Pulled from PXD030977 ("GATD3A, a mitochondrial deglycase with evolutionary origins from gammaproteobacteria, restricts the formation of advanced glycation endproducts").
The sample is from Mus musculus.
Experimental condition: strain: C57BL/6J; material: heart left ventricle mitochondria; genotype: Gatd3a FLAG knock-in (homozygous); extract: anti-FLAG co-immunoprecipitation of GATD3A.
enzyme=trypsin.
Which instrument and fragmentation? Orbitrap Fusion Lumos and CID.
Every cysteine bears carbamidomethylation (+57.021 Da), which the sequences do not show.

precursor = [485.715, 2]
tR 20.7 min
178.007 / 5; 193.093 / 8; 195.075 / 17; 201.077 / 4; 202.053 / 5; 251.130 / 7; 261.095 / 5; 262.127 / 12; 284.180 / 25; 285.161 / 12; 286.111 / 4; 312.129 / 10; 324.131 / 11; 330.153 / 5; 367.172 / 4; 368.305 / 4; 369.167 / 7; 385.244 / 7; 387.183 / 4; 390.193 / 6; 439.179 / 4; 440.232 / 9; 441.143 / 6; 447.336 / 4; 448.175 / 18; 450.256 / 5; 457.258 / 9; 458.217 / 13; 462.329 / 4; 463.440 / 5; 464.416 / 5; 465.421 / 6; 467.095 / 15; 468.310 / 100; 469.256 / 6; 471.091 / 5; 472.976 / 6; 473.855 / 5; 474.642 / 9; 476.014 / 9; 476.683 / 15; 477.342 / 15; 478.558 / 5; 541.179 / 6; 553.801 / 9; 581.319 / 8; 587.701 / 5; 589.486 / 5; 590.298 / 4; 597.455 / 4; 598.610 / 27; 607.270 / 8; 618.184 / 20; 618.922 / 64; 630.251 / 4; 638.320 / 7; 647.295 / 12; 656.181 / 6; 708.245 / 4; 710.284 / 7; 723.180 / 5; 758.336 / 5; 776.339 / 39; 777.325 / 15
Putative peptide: GHEQEEGGK (0.85)
Bond coverage: 4 of 8
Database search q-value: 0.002
Observed mass: 969.415 Da
Specificity: one end was not made by the enzyme
Stretches of unproven order: G1-H2, Q4-E5, G7-K9
Ions assigned: y4 390.19, y6 647.30, y7 776.34, b3 324.13, b6 710.28, y6-NH3 630.25, y7-H2O 758.34